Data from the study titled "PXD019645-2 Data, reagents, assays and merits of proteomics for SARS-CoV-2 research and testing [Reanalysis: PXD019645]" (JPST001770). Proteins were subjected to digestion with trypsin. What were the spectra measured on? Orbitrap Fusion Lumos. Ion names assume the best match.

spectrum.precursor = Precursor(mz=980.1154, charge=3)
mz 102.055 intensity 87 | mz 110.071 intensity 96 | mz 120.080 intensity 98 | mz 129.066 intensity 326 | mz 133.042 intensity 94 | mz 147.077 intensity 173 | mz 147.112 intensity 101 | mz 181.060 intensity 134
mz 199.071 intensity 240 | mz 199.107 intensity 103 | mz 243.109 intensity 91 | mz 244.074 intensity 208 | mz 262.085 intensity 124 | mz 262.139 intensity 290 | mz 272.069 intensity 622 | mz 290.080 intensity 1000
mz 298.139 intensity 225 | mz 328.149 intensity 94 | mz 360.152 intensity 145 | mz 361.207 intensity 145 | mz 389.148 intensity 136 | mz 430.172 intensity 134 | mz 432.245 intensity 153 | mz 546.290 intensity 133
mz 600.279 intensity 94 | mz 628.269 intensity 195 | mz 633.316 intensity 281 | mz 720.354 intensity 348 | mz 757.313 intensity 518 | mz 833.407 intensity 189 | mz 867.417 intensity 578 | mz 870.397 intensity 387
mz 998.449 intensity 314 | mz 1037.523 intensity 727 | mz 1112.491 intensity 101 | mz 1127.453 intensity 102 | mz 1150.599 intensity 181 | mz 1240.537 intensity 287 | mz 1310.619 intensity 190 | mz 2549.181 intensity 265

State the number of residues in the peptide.
The peptide is 25 residues long.

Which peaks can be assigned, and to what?
y1 +K at 147.11 | y2 +D at 262.14 | y3 +V at 361.21 | y4 +A at 432.25 | y5 +N at 546.29 | y6 +S at 633.32 | y7 +S at 720.35 | y8 +F at 867.42 | y10 +GL at 1037.52 | y11 +L at 1150.60 | b2 +EC[Carbamidomethyl] at 290.08 | b3 +V at 389.15 | b2-H2O at 272.07 | b9-H2O at 1127.45 | b10-H2O at 1240.54 | a1 at 102.06 | a2 at 262.09 | int PT at 199.11 | int QN at 243.11 | int PTE at 328.15 | int SSNA at 360.15 | int EYH at 430.17 | int PTEYH at 628.27 | int PTEYHE at 757.31 | imm H at 110.07 | imm F at 120.08 | imm C(cam) at 133.04

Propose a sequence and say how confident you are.
EC[Carbamidomethyl]VPTEYHEIQNQC[Carbamidomethyl]LGLFSSNAVDK, probability 0.99

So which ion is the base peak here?
The ion at m/z 290.080 is b2, corresponding to the first 2 residues (EC), charge 1+.

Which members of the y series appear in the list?
y1, y2, y3, y4, y5, y6, y7, y8, y10 and y11.

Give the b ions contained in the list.
b2 and b3.